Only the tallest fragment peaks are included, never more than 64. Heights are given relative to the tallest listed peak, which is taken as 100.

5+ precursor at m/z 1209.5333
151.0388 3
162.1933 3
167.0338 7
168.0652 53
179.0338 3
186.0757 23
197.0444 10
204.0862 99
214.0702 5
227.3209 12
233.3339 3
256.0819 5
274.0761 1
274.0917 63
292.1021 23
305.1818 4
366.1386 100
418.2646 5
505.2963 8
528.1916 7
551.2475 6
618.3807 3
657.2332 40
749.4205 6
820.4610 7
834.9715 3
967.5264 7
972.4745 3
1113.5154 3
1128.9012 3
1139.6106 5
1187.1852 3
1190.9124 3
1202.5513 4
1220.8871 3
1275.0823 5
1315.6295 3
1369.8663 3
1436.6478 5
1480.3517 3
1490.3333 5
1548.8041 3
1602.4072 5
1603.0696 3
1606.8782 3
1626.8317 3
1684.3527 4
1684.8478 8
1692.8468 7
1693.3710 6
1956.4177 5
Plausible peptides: no peptide assigned
Neutral mass: 6042.630 Da

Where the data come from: Experimental condition: material: plasma. Digestion protease: trypsin. The peptide ions were fragmented by HCD.